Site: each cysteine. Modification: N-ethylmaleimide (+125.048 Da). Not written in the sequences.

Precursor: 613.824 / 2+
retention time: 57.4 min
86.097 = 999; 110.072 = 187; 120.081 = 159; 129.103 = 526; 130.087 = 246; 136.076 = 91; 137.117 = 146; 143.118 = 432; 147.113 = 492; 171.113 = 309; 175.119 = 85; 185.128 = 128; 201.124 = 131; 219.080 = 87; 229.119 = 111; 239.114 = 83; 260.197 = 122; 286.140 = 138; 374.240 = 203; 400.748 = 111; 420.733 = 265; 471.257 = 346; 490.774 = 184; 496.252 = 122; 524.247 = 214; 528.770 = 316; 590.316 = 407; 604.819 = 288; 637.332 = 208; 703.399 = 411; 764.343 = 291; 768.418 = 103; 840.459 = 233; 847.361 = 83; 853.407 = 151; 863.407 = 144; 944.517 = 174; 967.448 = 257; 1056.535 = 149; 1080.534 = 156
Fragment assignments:
86.097 → imm(L/I)
110.072 → imm(H)
129.103 → y1-H2O+
130.087 → y1-NH3+
143.118 → a2+
147.113 → y1+
171.113 → b2+
201.124 → LD-CO internal
229.119 → LD internal
239.114 → TH internal
260.197 → y2+
286.140 → b3+
374.240 → y3+
420.733 → y7++
471.257 → y8++
496.252 → a5+
524.247 → b5+
528.770 → y9++
590.316 → y5+
604.819 → precursor-H2O++
637.332 → b6+
703.399 → y6+
840.459 → y7+
853.407 → b8+
967.448 → b9+
1056.535 → y9+
1080.534 → b10+
Ranking: {"GLDTHITDNIK": "99%"}
Calculated monoisotopic mass: 1225.6303 Da
Share of listed intensity explained: 81%
Bond coverage: 8 of 10
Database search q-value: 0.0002
From protein: LD38689p (TTLL12, Q7JVG6)
Precursor neutral mass: 1225.633 Da
Order not shown by the fragments: G1-L2, T7-D8

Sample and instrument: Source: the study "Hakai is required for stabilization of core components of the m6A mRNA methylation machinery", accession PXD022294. The sample analysed here came from Drosophila melanogaster. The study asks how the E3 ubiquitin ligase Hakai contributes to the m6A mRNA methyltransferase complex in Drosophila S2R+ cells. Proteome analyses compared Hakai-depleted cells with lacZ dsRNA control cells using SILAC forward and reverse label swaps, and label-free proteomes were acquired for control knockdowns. Enzyme used for proteolysis: trypsin. Instrument used: Q Exactive Plus. Fragmentation used: HCD.